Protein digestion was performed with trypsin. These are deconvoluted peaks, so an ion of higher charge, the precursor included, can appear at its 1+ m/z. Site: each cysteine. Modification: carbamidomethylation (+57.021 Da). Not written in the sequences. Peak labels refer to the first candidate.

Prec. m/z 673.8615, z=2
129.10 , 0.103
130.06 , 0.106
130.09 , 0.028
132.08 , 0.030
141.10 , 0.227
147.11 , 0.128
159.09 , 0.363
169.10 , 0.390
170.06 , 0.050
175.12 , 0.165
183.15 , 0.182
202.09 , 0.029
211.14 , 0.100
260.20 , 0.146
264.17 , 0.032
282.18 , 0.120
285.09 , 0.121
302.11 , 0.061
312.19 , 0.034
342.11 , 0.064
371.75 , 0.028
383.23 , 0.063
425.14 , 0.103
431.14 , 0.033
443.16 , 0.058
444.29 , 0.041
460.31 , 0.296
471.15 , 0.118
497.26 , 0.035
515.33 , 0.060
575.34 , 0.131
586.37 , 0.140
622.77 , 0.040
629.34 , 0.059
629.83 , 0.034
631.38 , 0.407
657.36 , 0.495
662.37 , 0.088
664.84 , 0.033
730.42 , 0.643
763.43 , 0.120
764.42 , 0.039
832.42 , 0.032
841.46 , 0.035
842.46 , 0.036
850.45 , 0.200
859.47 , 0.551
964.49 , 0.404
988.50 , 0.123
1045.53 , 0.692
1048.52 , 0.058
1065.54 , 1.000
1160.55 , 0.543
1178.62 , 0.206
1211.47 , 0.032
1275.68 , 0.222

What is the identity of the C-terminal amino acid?
Lysine, symbol K.

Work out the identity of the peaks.
mz,ion
129.10,y1-H2O
130.09,y1-NH3
141.10,a2
147.11,y1
169.10,b2
183.15,int. PI-CO
211.14,int. PI
260.20,y2
264.17,b3-H2O
282.18,b3
312.19,int. PIT
383.23,b4
460.31,y4
497.26,b5
575.34,y5
629.34,y12-H2O++
629.83,y12-NH3++
662.37,y6
763.43,y7
850.45,y8
964.49,y9
1048.52,y10-NH3
1065.54,y10
1178.62,y11
1275.68,y12

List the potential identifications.
APITNSTSN[Deamidated]SLLK (almost certain)